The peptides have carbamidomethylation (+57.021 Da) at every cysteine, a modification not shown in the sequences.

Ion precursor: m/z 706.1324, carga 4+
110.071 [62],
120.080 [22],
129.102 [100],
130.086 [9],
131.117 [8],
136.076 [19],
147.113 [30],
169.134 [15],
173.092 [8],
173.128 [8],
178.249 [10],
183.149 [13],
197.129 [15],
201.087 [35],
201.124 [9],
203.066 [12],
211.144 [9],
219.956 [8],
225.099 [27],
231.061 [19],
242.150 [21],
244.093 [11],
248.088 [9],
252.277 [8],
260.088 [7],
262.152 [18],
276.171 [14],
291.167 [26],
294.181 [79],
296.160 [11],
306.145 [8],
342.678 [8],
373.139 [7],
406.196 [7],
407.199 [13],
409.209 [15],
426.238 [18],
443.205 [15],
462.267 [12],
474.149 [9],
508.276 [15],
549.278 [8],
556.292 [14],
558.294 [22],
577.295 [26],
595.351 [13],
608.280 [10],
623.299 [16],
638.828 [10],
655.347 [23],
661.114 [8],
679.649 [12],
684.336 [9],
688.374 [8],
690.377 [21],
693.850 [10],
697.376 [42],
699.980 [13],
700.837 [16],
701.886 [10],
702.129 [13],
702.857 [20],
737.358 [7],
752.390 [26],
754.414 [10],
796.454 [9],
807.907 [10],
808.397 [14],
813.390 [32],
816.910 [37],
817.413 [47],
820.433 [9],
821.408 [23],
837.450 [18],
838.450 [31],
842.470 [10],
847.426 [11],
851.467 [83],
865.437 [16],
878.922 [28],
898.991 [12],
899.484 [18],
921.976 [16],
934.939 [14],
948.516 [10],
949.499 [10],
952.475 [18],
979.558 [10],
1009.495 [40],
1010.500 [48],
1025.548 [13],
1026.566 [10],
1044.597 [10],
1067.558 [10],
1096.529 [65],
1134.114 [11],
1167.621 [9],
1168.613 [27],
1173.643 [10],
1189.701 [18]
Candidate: HSAFLQEIVNHQVEPIKPVFVDFK
Assignment confidence: 99%
Could also be: none found
Mods: none; Elemental formula: C133H201N33O35; Calculated monoisotopic mass: 2820.4963 Da; Intensity explained: 50%; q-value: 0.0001; Neutral mass: 2820.500 Da; Residues whose order the peaks leave open: H1-S2, A3-F4, N10-H11
Fragment assignments: 110.07 -> immonium H | 120.08 -> immonium F | 129.10 -> y_1-18 | 130.09 -> y_1-17 | 147.11 -> y_1 | 225.10 -> b_2 | 276.17 -> y_2-18 | 294.18 -> y_2 | 306.15 -> int(SAF) | 342.68 -> b_6^2 | 407.20 -> b_7^2 | 409.21 -> y_3 | 426.24 -> y_7^2 | 443.21 -> b_4 | 508.28 -> y_4 | 556.29 -> b_5 | 558.29 -> int(PVFVD) | 577.30 -> b_15^3 | 595.35 -> y_10^2 | 638.83 -> b_11^2 | 655.35 -> y_5 | 693.85 -> b_12-18^2 | 702.86 -> b_12^2 | 752.39 -> b_13^2 | 754.41 -> y_6 | 807.91 -> b_14-18^2 | 808.40 -> b_14-17^2 | 813.39 -> b_7 | 816.91 -> b_14^2 | 817.41 -> b_14^2 iso1 | 851.47 -> y_7 | 865.44 -> b_15^2 | 898.99 -> y_15^2 | 899.48 -> y_15^2 iso1 | 921.98 -> b_16^2 | 948.52 -> y_16^2 | 979.56 -> y_8 | 1025.55 -> b_9 | 1189.70 -> y_10

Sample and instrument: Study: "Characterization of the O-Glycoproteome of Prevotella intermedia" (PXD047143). Organism(s): Prevotella intermedia ATCC 25611 = DSM 20706. Conditions of this sample: strain: ATCC 25611. Proteolytic enzyme: trypsin. The spectra were recorded on Orbitrap Fusion Lumos.